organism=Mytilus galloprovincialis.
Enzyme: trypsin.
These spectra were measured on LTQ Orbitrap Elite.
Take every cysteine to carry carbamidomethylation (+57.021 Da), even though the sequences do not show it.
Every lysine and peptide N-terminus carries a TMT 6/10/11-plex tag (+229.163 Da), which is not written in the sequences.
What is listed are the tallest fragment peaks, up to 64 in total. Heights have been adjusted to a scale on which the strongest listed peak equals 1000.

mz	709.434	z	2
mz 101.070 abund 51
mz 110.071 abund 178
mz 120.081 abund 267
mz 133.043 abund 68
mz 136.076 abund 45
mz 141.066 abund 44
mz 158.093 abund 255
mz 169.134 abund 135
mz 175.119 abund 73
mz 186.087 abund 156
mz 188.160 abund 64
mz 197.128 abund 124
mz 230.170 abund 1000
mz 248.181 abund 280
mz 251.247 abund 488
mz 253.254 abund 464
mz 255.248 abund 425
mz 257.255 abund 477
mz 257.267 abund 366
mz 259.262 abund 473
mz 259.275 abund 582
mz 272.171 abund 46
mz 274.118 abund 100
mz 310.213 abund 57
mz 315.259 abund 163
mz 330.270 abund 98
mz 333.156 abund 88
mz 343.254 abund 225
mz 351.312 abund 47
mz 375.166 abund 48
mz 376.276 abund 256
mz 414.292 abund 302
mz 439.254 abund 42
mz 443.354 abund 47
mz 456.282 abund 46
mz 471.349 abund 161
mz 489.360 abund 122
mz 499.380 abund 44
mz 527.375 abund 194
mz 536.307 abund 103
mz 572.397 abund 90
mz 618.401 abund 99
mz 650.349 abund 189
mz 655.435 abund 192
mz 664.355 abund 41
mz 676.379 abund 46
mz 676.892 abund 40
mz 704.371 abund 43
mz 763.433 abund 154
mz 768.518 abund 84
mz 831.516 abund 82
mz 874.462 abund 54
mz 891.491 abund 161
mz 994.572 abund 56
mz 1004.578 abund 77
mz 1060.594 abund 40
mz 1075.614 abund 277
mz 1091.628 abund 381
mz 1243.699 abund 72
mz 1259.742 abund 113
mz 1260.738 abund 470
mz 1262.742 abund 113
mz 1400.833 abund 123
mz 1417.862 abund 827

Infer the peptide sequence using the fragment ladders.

The precursor's neutral mass is 1416.853 Da, given m/z 709.434 and charge 2+.

y fragments, read from the C-terminus, starting with one water and one proton (19.018):
y1 376.276: +357.258 = K(+229.16)
y2 536.307: +160.031 = C(+57.02)
y3 650.349: +114.042 = N
y4 763.433: +113.084 = L/I
y5 891.491: +128.058 = Q
y6 1004.578: +113.087 = L/I
y7 1075.614: +71.036 = A
End of the y ladder to MH+: 342.25 = L/I with the terminal +229.16

b series, N-terminal residue first, counted from a proton (1.007):
b1 343.254: +342.247 = L/I with the terminal +229.16
b2 414.292: +71.038 = A
b3 527.375: +113.083 = L/I
b4 655.435: +128.060 = Q
b5 768.518: +113.083 = L/I
The last b ion falls 631.33 short of MH+ minus water, which corresponds to residues left unassigned

The peptide comes out as IAIQLNCK, calculated mass 1416.853 Da. The steps do not tell L from I, so the letters chosen there are not shown by the ladders.

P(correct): 99%
Fragment matches: 101.070: Q immonium, 133.043: C(cam) immonium, 230.170: cleaved tag, 315.259: a1, 343.254: b1, 376.276: y1, 414.292: b2, 499.380: a3, 527.375: b3, 536.307: y2, 650.349: y3, 655.435: b4, 763.433: y4, 768.518: b5, 874.462: y5-NH3, 891.491: y5, 1004.578: y6, 1075.614: y7, 1417.862: p